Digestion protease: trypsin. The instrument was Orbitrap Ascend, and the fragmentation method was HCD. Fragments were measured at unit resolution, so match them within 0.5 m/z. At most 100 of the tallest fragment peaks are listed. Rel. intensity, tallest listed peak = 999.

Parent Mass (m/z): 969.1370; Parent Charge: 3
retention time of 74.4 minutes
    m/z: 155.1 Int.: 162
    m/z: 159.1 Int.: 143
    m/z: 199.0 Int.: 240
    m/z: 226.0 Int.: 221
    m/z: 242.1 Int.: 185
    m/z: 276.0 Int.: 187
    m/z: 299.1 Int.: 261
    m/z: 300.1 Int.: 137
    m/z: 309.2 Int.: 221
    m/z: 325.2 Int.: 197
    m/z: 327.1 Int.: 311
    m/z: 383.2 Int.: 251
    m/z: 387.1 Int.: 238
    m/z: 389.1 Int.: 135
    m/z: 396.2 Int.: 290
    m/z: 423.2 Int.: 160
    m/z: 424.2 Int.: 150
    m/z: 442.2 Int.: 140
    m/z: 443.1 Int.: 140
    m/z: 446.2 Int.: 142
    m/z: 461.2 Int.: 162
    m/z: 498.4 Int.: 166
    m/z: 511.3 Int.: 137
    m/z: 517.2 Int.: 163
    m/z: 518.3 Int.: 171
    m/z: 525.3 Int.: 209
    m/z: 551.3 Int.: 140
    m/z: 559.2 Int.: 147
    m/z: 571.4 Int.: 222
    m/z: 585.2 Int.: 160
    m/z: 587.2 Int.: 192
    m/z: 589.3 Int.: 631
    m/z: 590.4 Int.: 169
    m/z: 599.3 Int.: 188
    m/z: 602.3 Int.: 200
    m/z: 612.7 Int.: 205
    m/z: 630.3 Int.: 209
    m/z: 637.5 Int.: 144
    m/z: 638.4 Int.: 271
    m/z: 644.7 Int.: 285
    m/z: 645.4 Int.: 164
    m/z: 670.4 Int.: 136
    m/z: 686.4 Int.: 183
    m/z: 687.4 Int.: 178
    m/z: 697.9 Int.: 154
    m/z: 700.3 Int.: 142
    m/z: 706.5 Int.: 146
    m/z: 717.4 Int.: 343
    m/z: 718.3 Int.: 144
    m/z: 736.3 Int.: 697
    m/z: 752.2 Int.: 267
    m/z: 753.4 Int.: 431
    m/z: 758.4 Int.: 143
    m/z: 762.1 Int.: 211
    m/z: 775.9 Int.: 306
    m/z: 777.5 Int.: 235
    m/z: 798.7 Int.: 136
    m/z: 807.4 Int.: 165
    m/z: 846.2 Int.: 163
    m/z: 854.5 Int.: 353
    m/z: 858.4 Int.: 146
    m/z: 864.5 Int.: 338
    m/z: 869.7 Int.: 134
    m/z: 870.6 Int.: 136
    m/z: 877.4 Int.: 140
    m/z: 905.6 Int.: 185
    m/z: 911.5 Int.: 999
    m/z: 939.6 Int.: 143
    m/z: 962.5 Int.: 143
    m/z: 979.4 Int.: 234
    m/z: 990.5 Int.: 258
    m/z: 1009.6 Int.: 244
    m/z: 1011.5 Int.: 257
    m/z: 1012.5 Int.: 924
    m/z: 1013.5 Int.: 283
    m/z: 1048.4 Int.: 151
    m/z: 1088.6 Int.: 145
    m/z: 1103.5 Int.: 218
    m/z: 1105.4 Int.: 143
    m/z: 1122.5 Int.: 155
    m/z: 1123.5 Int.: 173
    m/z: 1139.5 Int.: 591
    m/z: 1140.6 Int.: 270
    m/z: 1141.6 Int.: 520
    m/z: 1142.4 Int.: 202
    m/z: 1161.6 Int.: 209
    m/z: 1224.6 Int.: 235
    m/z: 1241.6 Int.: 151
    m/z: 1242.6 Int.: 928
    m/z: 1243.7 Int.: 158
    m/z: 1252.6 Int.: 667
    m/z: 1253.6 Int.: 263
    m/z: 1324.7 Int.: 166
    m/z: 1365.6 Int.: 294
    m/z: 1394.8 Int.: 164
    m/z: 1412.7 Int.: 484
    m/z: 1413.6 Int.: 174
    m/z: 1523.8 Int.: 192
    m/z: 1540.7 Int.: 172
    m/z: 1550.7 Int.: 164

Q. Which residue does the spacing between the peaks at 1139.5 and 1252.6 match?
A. The match is leucine or isoleucine (L/I): gap 113.1, residue mass 113.1.

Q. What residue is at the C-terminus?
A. Lysine [K].

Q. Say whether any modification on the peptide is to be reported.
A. Yes, the peptide is modified: carbamidomethylation on C9 and a heavy SILAC label on K26.

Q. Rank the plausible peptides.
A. FDPTQFQDC[Carbamidomethyl]IIQGLTETGTDLEAVAK[Label:13C(6)15N(2)] (confidence 99%)

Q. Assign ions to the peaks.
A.
ion	m/z
y1	155.1
y2	226.0
y3	325.2
y4	396.2
b4	461.2
y5	525.3
b5	589.3
b5 iso1	590.4
y6	638.4
b6	736.3
y7	753.4
b13 2+	775.9
y8	854.5
b7	864.5
y9	911.5
b8	979.4
y10	1012.5
y10 iso1	1013.5
b9-NH3	1122.5
b9	1139.5
b9 iso1	1140.6
y11	1141.6
y11 iso1	1142.4
y12-H2O or a10	1224.6
y12	1242.6
y12 iso1	1243.7
b10	1252.6
b10 iso1	1253.6
b11	1365.6
y14	1412.7
y14 iso1	1413.6
y15-NH3	1523.8
b13	1550.7